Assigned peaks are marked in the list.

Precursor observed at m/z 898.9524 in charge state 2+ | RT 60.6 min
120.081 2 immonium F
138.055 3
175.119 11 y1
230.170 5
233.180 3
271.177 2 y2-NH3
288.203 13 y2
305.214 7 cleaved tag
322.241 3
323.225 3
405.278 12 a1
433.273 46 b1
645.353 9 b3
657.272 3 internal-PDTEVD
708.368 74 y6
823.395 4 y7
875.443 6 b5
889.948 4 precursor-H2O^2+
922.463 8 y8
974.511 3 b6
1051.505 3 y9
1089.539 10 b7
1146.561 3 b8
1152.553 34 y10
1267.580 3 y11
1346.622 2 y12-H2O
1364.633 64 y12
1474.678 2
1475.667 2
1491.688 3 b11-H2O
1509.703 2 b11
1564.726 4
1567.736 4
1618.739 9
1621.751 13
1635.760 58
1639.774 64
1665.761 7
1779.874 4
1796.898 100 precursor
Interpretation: (+304.21)-QPDTEVDGFSELR
Confidence in the match: 99%
Molecular formula: C71[13C]7H122N18[15N]2O28; Matched intensity: 70%; Bond coverage: 10 of 12; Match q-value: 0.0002; Protein match: Poly [ADP-ribose] polymerase 1 (Parp1, P27008); Residues: 66-78; Protein's organism: Rattus norvegicus; Precursor neutral mass: 1795.890 Da

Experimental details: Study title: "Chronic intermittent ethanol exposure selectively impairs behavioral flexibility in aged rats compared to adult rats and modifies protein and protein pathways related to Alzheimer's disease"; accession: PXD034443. Organism(s): Rattus norvegicus. Recorded for this sample: material: hippocampus; time: aged (70 weeks old at start); tmt mix: ethanol gavage and water gavage rats; fraction: 7. Digestion of the proteins employed trypsin. Spectra from Q Exactive HF.